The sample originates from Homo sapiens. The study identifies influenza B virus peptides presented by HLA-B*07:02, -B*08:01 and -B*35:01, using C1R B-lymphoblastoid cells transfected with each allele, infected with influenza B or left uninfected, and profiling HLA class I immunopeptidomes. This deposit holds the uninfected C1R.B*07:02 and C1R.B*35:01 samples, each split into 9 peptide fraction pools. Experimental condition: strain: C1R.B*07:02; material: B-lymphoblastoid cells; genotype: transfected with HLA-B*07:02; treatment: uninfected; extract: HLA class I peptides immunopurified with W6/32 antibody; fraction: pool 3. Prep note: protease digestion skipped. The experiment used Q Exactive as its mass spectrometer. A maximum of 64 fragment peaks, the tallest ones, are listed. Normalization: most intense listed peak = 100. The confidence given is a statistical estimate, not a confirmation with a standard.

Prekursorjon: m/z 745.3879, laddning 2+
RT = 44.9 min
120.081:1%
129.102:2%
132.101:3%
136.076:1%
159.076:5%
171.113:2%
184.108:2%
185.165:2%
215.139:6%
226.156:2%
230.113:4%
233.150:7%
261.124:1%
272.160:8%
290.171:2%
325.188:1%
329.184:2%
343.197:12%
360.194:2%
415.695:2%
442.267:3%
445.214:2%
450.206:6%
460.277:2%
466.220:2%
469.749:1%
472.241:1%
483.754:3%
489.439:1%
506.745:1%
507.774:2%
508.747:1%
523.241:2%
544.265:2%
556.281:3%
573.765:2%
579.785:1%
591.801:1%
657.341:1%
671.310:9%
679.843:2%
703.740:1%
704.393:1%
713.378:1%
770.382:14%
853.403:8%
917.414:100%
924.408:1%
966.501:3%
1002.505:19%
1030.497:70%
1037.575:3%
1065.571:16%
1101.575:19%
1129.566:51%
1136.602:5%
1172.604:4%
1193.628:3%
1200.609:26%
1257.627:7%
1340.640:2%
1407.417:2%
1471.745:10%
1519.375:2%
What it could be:
* SPRQSDVM[Oxidation]IVAGTL [confident, 99%]
Mods: oxidation on M8
Chemical formula: C62H108N18O22S
Calculated mass: 1488.7606 Da
Precursor mass error: +0.4 ppm
Intensity explained: 86%
Cleavages seen: 9 of 13
Protein match: NADH dehydrogenase [ubiquinone] iron-sulfur protein 7, mitochondrial (NDUFS7, O75251)
Species: Homo sapiens
Precursor neutral mass: 1488.761 Da
Annotation:
120.081:1% = ?
129.102:2% = ?
132.101:3% = y1
136.076:1% = ?
159.076:5% = int. GT
171.113:2% = int. VA
184.108:2% = ?
185.165:2% = ?
215.139:6% = y2-H2O
226.156:2% = ?
230.113:4% = int. AGT
233.150:7% = y2
261.124:1% = ?
272.160:8% = y3-H2O
290.171:2% = y3
325.188:1% = ?
329.184:2% = int. VAGT
343.197:12% = y4-H2O
360.194:2% = int. VM[Oxidation]I
415.695:2% = ?
442.267:3% = y5-H2O
445.214:2% = ?
450.206:6% = b8-H2O++
460.277:2% = y5
466.220:2% = ?
469.749:1% = ?
472.241:1% = ?
483.754:3% = ?
489.439:1% = ?
506.745:1% = b9-H2O++
507.774:2% = ?
508.747:1% = ?
523.241:2% = ?
544.265:2% = ?
556.281:3% = b5
573.765:2% = ?
579.785:1% = ?
591.801:1% = b11-H2O++
657.341:1% = ?
671.310:9% = b6
679.843:2% = b13++
703.740:1% = ?
704.393:1% = ?
713.378:1% = ?
770.382:14% = b7
853.403:8% = ?
917.414:100% = b8
924.408:1% = ?
966.501:3% = b9-CH4SO
1002.505:19% = a9
1030.497:70% = b9
1037.575:3% = ?
1065.571:16% = b10-CH4SO
1101.575:19% = a10
1129.566:51% = b10
1136.602:5% = b11-CH4SO
1172.604:4% = a11
1193.628:3% = b12-CH4SO
1200.609:26% = b11
1257.627:7% = b12
1340.640:2% = ?
1407.417:2% = ?
1471.745:10% = ?
1519.375:2% = ?